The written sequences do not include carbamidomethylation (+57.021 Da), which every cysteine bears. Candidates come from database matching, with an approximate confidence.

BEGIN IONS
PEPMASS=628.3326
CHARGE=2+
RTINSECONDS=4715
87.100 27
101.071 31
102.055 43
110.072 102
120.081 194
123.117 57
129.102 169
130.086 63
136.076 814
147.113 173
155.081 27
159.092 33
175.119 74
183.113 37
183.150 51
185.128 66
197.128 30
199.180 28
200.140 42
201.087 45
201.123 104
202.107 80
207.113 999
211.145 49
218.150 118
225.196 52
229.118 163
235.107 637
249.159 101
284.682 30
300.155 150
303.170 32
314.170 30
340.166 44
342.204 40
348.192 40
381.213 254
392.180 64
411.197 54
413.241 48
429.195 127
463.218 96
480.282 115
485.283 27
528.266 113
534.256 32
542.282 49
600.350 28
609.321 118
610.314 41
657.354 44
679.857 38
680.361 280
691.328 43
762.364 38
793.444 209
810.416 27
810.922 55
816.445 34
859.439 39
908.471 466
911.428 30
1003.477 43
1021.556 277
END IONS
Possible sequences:
1) AYIDLAEVYAK	confident
Modifications: none
Precursor mass error: +0.8 ppm
Intensity explained: 76%
Source protein: Interferon induced protein with tetratricopeptide repeats 1B like 2 (Ifit1bl2, Q3U687)
Observed mass: 1254.651 Da
Order not shown by the fragments: A1-Y2
Peaks accounted for:
| m/z | ion |
|---|---|
| 102.055 | Imm-E |
| 129.102 | y1-H2O |
| 130.086 | y1-NH3 |
| 136.076 | Imm-Y |
| 147.113 | y1 |
| 185.128 | internal-LA |
| 200.140 | y2-H2O |
| 201.087 | internal-AE |
| 201.123 | y2-NH3 |
| 207.113 | a2 |
| 218.150 | y2 |
| 229.118 | internal-ID |
| 235.107 | b2 |
| 300.155 | internal-DLA |
| 314.170 | internal-LAE |
| 342.204 | internal-IDL |
| 348.192 | b3 |
| 381.213 | y3 |
| 392.180 | internal-YID |
| 413.241 | internal-IDLA |
| 429.195 | internal-DLAE |
| 463.218 | b4 |
| 480.282 | y4 |
| 609.321 | y5 |
| 680.361 | y6 |
| 793.444 | y7 |
| 908.471 | y8 |
| 1021.556 | y9 |

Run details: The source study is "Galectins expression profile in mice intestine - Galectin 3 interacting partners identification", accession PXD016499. The origin of the sample is Mus musculus. Sample conditions: strain: C57BL/6; material: jejunum enterocytes. Proteolytic enzyme: trypsin. Tandem mass spectra were obtained by HCD.